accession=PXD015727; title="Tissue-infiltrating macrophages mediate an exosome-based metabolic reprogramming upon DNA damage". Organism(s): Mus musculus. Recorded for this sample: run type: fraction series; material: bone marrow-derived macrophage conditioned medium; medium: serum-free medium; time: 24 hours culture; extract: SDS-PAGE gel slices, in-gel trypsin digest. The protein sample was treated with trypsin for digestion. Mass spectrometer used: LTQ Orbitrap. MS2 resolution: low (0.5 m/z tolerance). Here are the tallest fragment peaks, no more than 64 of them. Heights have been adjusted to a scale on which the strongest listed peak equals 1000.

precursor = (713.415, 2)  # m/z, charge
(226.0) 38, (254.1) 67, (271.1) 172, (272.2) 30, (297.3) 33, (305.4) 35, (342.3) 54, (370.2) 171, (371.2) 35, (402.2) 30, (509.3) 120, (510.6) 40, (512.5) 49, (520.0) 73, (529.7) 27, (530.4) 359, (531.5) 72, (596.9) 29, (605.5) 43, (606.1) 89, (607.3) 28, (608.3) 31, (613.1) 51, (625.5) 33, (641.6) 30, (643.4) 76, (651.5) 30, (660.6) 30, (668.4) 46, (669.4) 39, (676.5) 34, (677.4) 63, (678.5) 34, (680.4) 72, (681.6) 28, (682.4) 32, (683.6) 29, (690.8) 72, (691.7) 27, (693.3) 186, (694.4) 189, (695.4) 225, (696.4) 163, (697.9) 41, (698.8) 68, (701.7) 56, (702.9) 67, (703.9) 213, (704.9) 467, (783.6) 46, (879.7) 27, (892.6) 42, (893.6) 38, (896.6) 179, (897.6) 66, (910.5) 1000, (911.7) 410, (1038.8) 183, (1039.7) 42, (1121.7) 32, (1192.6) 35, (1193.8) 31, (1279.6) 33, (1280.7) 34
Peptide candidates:
1. (cam)-SGSVKPVALPQASK (65%)
Neutral mass: 1424.815 Da
Fragment matches: 271.1 is b3-H2O; 305.4 is y3; 370.2 is b4-H2O; 371.2 is b4-H2O isotope; 520.0 is y10^2; 530.4 is y5; 531.5 is y5 isotope; 641.6 is y13^2; 643.4 is y6; 694.4 is b7-H2O; 695.4 is b7-NH3; 783.6 is b8; 879.7 is b9-NH3; 892.6 is y9-H2O; 896.6 is b9; 897.6 is b9 isotope; 910.5 is y9; 911.7 is y9 isotope; 1038.8 is y10; 1039.7 is y10 isotope; 1121.7 is b11; 1192.6 is b12; 1193.8 is b12 isotope